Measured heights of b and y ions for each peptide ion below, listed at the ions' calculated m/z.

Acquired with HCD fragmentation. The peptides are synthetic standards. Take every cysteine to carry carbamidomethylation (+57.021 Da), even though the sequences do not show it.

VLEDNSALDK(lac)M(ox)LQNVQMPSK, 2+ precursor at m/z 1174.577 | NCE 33
147.113 10% (y1)
213.160 15% (b2)
234.145 21% (y2)
331.198 100% (y3)
342.202 4% (b3)
457.229 3% (b4)
462.238 33% (y4)
590.297 22% (y5)
658.304 3% (b6)
689.365 11% (y6)
729.341 2% (b7)
803.408 16% (y7)
931.467 9% (y8)
957.452 3% (b9)
1044.551 16% (y9)
1157.568 8% (b10)
1191.586 9% (y10)
1391.702 7% (y11)
1506.729 9% (y12)
1619.813 3% (y13)

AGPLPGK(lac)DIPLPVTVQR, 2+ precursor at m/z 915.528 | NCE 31
175.119 54% (y1)
226.119 56% (b3)
303.178 8% (y2)
339.203 12% (b4)
402.246 10% (y3)
436.255 1% (b5)
461.256 33% (b9++)
493.277 3% (b6)
503.294 13% (y4)
693.393 14% (b7)
699.415 14% (y6)
746.430 23% (y13++)
808.420 7% (b8)
812.499 2% (y7)
909.552 100% (y8)
1022.636 19% (y9)
1131.641 2% (b11)
1137.663 13% (y10)
1228.694 5% (b12)
1337.779 3% (y11)
1394.800 5% (y12)
1491.853 61% (y13)
1604.937 4% (y14)
1701.990 4% (y15)

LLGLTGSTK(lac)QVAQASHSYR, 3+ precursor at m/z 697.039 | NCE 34
175.119 27% (y1)
227.175 42% (b2)
284.197 56% (b3)
325.156 2% (y5++)
338.182 7% (y2)
360.675 2% (y6++)
397.281 3% (b4)
424.704 2% (y7++)
425.214 22% (y3)
562.273 19% (y4)
573.786 4% (y10++)
649.305 32% (y5)
673.844 12% (y11++)
720.342 39% (y6)
724.368 11% (y12++)
767.884 8% (y13++)
796.395 32% (y14++)
846.919 47% (y15++)
848.401 43% (y7)
903.461 2% (y16++)
919.438 100% (y8)
931.971 42% (y17++)
988.513 5% (y18++)
1018.506 56% (y9)
1146.565 56% (y10)
1346.681 17% (y11)
1447.729 8% (y12)
1591.782 5% (y14)
1692.830 2% (y15)

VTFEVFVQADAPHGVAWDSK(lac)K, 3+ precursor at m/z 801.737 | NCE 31
147.113 29% (y1)
201.123 100% (b2)
347.229 22% (y2)
348.192 22% (b3)
368.187 3% (y5++)
434.261 26% (y3)
477.234 30% (b4)
481.751 2% (y8++)
549.288 16% (y4)
550.280 21% (y9++)
576.303 12% (b5)
598.807 21% (y10++)
634.325 22% (y11++)
691.839 7% (y12++)
723.371 18% (b6)
727.357 22% (y13++)
735.367 2% (y5)
791.386 31% (y14++)
806.404 9% (y6)
822.440 2% (b7)
905.473 2% (y7)
914.455 73% (y16++)
962.494 24% (y8)
963.989 16% (y17++)
1028.510 1% (y18++)
1028.992 11% (b19++)
1099.553 22% (y9)
1102.045 4% (y19++)
1136.562 3% (b10)
1152.568 3% (y20++)
1196.606 34% (y10)
1267.643 6% (y11)
1382.670 15% (y12)
1453.707 1% (y13)
1581.766 5% (y14)
1680.834 4% (y15)

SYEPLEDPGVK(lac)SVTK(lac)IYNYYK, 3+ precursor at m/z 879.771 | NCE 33
147.113 39% (y1)
251.103 100% (b2)
310.176 39% (y2)
380.145 22% (b3)
473.239 41% (y3)
587.282 51% (y4)
590.282 9% (b5)
719.325 15% (b6)
737.359 9% (b13++)
750.346 82% (y5)
834.352 6% (b7)
863.430 70% (y6)
902.480 14% (y14++)
988.426 8% (b9)
1063.546 35% (y7)
1087.494 19% (b10)
1164.568 76% (b19++)
1164.594 76% (y8)
1263.662 21% (y9)
1350.694 59% (y10)
1550.810 19% (y11)
1803.953 10% (y14)

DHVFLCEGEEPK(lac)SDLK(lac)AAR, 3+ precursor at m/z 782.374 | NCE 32
175.119 32% (y1)
246.156 9% (y2)
253.093 22% (b2)
317.193 21% (y3)
352.162 32% (b3)
386.676 6% (b6++)
479.708 9% (b8++)
499.230 17% (b4)
516.788 20% (y8++)
517.309 7% (y4)
565.314 100% (y9++)
608.751 1% (b10++)
612.314 27% (b5)
629.836 4% (y10++)
630.393 13% (y5)
694.357 5% (y11++)
745.420 19% (y6)
800.851 17% (b13++)
832.452 74% (y7)
901.387 3% (b7)
958.409 28% (b8)
1032.568 30% (y8)
1086.002 1% (b18++)
1087.451 1% (b9)
1129.621 59% (y9)
1258.664 1% (y10)

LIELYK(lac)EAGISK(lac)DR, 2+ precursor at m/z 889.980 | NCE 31
175.119 52% (y1)
227.175 72% (b2)
290.146 9% (y2)
356.218 100% (b3)
469.302 19% (b4)
490.262 15% (y3)
577.294 50% (y4)
632.365 7% (b5)
655.833 4% (y10++)
690.378 23% (y5)
712.375 1% (y11++)
745.411 1% (b12++)
747.400 79% (y6)
818.437 69% (y7)
832.482 8% (b6)
947.479 87% (y8)
961.524 3% (b7)
1089.583 4% (b9)
1147.595 92% (y9)
1310.659 50% (y10)
1423.743 27% (y11)
1552.785 23% (y12)

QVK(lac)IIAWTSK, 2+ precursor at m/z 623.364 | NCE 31
147.113 75% (y1)
228.134 20% (b2)
234.145 38% (y2)
335.193 22% (y3)
428.250 17% (b3)
521.272 20% (y4)
592.309 21% (y5)
705.393 100% (y6)
818.477 33% (y7)
1012.583 3% (b8)
1018.593 17% (y8)

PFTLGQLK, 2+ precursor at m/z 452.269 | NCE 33
147.113 21% (y1)
245.128 35% (b2)
260.197 24% (y2)
346.176 17% (b3)
388.255 6% (y3)
445.277 53% (y4)
459.260 2% (b4)
516.282 2% (b5)
558.361 35% (y5)
644.340 4% (b6)
659.409 100% (y6)
757.424 1% (b7)
806.477 73% (y7)